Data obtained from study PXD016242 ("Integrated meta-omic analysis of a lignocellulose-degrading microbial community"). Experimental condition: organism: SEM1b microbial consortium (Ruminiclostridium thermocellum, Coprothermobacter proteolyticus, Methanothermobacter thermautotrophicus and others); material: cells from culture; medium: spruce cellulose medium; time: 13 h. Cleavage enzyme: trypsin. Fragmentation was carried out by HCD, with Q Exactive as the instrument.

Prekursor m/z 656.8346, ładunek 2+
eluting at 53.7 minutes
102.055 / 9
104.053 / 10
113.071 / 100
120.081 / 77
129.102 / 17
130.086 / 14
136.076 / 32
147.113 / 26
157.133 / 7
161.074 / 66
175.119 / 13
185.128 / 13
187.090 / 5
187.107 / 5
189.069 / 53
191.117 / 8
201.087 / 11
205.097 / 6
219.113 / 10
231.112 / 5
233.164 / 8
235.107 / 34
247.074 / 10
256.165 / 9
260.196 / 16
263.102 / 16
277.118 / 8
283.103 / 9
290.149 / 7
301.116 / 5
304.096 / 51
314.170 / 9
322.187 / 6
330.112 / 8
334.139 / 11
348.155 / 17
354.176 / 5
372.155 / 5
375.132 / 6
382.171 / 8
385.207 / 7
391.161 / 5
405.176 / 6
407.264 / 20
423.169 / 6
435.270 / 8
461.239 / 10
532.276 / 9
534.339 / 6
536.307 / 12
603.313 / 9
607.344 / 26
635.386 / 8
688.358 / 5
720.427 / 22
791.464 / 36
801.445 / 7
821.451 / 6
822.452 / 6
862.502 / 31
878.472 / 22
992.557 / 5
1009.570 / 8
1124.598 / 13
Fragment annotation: y1 +K at 147.11 | y2 +I at 260.20 | y3 +F at 407.26 | y4 +E at 536.31 | y5 +A at 607.34 | y6 +L at 720.43 | y7 +A at 791.46 | y8 +A at 862.50 | y9 +F at 1009.57 | y10 +D at 1124.60 | b2 +GM at 189.07 | b3 +D at 304.10 | y1-H2O at 129.10 | y1-NH3 at 130.09 | a2 at 161.07 | AL-CO internal at 157.13 | AL internal at 185.13 | FA-CO internal at 191.12 | AE internal at 201.09 | FA internal at 219.11 | DF-CO internal at 235.11 | MD internal at 247.07 | AAL internal at 256.17 | DF internal at 263.10 | EF internal at 277.12 | FAA internal at 290.15 | LAE internal at 314.17 | DFA internal at 334.14 | AEF internal at 348.16 | ALAE internal at 385.21 | DFAA internal at 405.18 | LAEF internal at 461.24 | E immonium at 102.06 | M immonium at 104.05 | F immonium at 120.08
Best candidate: GMDFAALAEFIK (firm, 99%)
Modified residues: none
Molecular formula: C61H93N13O17S
Intensity explained: 68%
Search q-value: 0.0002
Protein: UDP-N-acetylmuramoylalanine--D-glutamate ligase (murD, B5Y8C5)
Taxon: Coprothermobacter proteolyticus
Neutral mass: 1311.655 Da
Order taken from the database: G1-M2